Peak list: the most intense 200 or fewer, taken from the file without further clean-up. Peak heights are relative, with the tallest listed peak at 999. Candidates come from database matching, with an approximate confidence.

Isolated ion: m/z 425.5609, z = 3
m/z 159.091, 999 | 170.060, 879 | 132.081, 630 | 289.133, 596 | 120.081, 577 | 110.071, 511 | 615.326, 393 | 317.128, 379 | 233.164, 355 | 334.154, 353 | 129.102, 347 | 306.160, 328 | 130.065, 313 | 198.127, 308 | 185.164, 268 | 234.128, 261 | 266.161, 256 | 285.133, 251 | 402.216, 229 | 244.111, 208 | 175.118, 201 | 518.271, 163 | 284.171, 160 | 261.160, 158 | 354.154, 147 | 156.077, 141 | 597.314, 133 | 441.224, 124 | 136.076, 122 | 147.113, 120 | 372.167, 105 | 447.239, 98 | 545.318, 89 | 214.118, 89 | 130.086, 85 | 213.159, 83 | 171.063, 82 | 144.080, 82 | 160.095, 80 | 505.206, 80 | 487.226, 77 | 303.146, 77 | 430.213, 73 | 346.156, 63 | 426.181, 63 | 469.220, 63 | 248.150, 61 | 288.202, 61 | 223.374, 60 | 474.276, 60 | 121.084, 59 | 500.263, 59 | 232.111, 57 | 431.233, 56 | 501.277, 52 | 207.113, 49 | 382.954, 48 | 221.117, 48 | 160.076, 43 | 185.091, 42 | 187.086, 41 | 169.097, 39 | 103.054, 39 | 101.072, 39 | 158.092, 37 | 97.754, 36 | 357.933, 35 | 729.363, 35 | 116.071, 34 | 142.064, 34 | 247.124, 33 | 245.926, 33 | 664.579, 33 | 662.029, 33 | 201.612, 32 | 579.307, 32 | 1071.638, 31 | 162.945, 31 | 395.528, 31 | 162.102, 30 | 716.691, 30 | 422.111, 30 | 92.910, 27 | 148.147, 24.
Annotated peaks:
110.071: immonium H
120.081: immonium F
121.084: immonium F+i
129.102: y1-H2O
130.086: y1-NH3
147.113: y1
159.091: immonium W
160.095: immonium W+i
266.161: y2-H2O
284.171: y2
306.160: a2
334.154: b2
354.154: int SFH-H2O
372.167: int SFH
431.233: y3
447.239: b3
469.220: int PSFH
500.263: y4-H2O
518.271: y4
597.314: y5-H2O
615.326: y5
729.363: y6
Putative peptide: WFLVNPSFHK (99%)
Elemental formula: C64H87N15O13 | Theoretical neutral mass: 1273.6608 Da | Error: +0.1 ppm | Matched intensity: 40% | Backbone bonds with an ion: 8 of 9 | From protein: Acetyltransferase domain protein (BG04_4913, A0A0B6AVU7) | Protein's organism: Priestia megaterium | Order taken from the database: W1-F2

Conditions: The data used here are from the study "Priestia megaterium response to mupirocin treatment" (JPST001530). In terms of species, the sample is from Priestia megaterium NBRC 15308 = ATCC 14581. Experimental condition: strain: NBRC 15308 (ATCC 14581). For digestion, trypsin was used. Which instrument? Q Exactive.